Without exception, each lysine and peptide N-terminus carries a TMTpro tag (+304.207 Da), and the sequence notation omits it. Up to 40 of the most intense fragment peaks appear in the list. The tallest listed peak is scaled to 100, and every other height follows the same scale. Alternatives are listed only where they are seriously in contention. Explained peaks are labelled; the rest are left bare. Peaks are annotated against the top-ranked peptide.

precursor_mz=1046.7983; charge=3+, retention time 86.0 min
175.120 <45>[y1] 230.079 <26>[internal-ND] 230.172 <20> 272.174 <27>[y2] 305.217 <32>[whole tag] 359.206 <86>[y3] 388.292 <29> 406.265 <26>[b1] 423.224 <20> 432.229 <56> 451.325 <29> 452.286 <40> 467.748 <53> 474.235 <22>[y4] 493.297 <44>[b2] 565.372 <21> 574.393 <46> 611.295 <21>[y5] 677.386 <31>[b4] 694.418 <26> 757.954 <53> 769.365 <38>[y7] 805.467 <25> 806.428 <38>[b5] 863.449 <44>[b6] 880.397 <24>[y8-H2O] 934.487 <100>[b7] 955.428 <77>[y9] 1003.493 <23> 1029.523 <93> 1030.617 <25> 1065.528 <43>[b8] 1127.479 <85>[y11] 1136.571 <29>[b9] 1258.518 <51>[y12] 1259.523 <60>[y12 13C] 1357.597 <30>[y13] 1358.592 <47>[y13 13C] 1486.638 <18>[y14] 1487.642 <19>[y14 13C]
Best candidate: TSPSEGAMANDESAEVMGDGESAHDSPR
Match probability: 0.99
PTMs: only the fixed ones
Formula: C118[13C]7H197N35[15N]2O53S2
Mass error: +8.2 ppm
Share of listed intensity explained: 66%
Organism: Mus musculus
Precursor neutral mass: 3137.373 Da

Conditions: The sample analysed here came from Mus musculus. Sample details: run type: fraction series; material: hippocampus; fraction: 9. Proteolysis was carried out with trypsin. Instrument = Orbitrap Exploris 480; fragmentation = HCD.